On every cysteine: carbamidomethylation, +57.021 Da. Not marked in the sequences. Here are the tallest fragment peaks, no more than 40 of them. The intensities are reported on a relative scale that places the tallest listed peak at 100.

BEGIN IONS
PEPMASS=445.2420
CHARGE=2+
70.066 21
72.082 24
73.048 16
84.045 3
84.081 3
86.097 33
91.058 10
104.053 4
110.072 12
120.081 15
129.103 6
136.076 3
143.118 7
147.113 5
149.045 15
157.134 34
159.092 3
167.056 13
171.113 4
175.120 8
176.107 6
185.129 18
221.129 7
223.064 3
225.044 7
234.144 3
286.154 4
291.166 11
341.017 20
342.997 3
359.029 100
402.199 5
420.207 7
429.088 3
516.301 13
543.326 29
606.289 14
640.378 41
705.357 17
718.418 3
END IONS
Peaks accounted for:
* 147.113 = y1 +K
* 234.144 = y2 +S
* 291.166 = y3 +G
* 420.207 = y4 +E
* 606.289 = y5 +W
* 705.357 = y6 +V
* 185.129 = b2 +AL
* 129.103 = y1-18
* 402.199 = y4-18
* 157.134 = a2
* 72.082 = imm(V)
* 84.045 = imm(E-18)
* 84.081 = imm(K-17)
* 86.097 = imm(L/I)
* 159.092 = imm(W)
Sequence: ALVWEGSK [99%]
Formula: C41H64N10O12
Precursor error: -1.2 ppm
Share of listed intensity explained: 34%
Backbone bonds with an ion: 6 of 7
Organism: Sordaria macrospora

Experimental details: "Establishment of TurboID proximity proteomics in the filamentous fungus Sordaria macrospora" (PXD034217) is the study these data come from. Taxonomy: Sordaria macrospora. Recorded for this sample: material: mycelium; medium: Sordaria Westergaard's medium with 50 nM biotin and 40 mg/L arginine; time: 4 days growth; treatment: biotin boost 10 µM, 30 min; extract: biotin affinity purification (Strep-Tactin). Digest: trypsin. The instrument in this experiment was Q Exactive HF. These are deconvoluted peaks, so an ion of higher charge, the precursor included, can appear at its 1+ m/z.